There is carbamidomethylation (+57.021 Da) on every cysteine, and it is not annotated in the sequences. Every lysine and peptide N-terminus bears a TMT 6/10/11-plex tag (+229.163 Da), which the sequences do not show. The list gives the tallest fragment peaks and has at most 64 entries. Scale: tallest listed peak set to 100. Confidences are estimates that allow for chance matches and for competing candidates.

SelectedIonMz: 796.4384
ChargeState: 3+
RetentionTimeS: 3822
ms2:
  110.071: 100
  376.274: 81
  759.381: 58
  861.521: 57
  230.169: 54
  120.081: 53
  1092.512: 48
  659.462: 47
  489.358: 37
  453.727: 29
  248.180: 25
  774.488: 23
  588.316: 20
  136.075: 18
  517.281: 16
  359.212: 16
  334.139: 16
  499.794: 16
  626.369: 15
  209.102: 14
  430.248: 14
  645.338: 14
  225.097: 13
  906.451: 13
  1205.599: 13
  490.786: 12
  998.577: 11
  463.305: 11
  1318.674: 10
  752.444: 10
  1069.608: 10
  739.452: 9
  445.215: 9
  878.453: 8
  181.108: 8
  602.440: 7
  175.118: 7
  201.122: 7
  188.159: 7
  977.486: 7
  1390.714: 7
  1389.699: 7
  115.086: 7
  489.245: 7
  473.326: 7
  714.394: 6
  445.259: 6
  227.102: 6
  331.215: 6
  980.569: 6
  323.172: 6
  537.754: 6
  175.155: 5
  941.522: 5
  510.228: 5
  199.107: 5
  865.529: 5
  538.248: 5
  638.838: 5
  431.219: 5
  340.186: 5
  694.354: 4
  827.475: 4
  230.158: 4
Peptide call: EASAGNFADLLAHSDGLIK
How sure: 99%
Lower-ranked matches: -
Formula: C100[13C]8H173N25[15N]2O33; Error: +1.5 ppm; Share of listed intensity explained: 75%; Bond coverage: 18 of 18; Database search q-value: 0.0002; Order not shown by the fragments: none
Fragment ions:
- 110.071: imm. H
- 376.274: y1
- 759.381: b6
- 861.521: y6
- 230.169: tag ion
- 120.081: imm. F
- 1092.512: b9
- 659.462: y4
- 489.358: y2
- 774.488: y5
- 588.316: b4
- 517.281: b3
- 359.212: b1
- 334.139: internal FAD
- 499.794: y7^2
- 209.102: internal AH
- 430.248: b2
- 645.338: b5
- 225.097: internal HS
- 906.451: b7
- 1205.599: b10
- 490.786: y7-H2O^2
- 998.577: y7
- 1318.674: b11
- 1069.608: y8
- 878.453: a7
- 181.108: internal AH-CO
- 602.440: y3
- 977.486: b8
- 331.215: a1
- 980.569: y7-H2O

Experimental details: The sample was digested using trypsin.